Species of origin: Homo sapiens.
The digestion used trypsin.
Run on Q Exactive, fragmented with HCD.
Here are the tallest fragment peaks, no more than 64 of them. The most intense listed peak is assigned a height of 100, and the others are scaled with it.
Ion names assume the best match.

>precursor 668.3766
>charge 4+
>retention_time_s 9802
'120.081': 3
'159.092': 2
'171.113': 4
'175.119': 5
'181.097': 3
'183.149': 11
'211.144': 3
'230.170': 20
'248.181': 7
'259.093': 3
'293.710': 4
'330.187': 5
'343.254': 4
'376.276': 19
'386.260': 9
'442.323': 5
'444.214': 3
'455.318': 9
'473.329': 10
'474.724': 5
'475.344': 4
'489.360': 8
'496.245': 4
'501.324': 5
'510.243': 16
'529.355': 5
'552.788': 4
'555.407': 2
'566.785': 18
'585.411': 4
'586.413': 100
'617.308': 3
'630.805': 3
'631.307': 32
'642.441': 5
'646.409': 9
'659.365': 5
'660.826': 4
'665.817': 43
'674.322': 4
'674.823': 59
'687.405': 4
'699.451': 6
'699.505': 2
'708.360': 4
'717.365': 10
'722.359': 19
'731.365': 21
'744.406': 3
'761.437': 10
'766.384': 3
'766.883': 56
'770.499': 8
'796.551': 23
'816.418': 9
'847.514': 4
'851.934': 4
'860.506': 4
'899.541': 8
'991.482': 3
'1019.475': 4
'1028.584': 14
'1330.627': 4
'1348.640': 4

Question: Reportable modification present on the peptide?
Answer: Yes. Modification list: a TMT 6/10/11-plex tag on the N-terminus, carbamidomethylation on C6 and a TMT 6/10/11-plex tag on K20.

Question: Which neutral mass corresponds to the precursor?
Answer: By the relation M = (m/z − 1.00728) × 4, M is 2669.477 Da.

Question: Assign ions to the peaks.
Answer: 586.41 = y3 | 674.82 = b10++ | 766.88 = b12++ | 665.82 = b10-H2O++ | 631.31 = b9++ | 796.55 = y5 | 731.37 = b11++ | 230.17 = whole tag | 722.36 = b11-H2O++ | 566.79 = b8++ | 510.24 = b7++ | 183.15 = PI-CO internal | 816.42 = b13++ | 455.32 = PK[TMT6plex] internal | 489.36 = y2 | 330.19 = b4++ | 659.37 = b4 | 474.72 = b6++ | 171.11 = AV internal | 1348.64 = b10 | 293.71 = y3++ | 1330.63 = b10-H2O | 1019.48 = b7 | 851.93 = b14++ | 991.48 = a7 | 211.14 = PI internal

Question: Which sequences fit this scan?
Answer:
1. [TMT6plex]-RGTDEC[Carbamidomethyl]AIESIAVAATPIPK[TMT6plex]L - very strong